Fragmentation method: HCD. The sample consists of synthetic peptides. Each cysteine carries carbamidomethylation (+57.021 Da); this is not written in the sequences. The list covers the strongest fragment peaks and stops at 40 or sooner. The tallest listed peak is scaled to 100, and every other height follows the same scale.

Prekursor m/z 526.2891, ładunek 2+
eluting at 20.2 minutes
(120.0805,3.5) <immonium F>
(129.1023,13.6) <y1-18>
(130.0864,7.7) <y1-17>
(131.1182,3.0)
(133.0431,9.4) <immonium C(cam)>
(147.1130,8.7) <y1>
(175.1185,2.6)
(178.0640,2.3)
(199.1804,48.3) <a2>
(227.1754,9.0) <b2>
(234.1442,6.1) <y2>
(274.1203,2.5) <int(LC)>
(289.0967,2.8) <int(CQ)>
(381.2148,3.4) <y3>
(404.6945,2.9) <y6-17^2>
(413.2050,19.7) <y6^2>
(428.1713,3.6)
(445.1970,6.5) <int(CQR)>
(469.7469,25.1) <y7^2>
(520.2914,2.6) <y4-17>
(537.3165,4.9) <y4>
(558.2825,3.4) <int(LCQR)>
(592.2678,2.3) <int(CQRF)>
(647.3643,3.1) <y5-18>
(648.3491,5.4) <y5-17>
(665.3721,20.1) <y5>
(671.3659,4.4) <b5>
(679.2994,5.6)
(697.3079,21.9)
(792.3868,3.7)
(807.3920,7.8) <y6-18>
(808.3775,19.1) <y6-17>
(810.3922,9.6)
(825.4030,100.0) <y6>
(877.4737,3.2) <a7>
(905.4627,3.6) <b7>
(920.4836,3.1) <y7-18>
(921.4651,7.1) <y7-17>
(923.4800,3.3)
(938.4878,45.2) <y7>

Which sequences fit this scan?
#1 ILCQRFSK | 99%

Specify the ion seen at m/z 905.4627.
It is b7 at m/z 905.4627: the first 7 residues (ILCQRFS), charge 1+.

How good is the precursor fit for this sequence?
That is an error of -0.7 ppm, since the calculated m/z is 526.2895.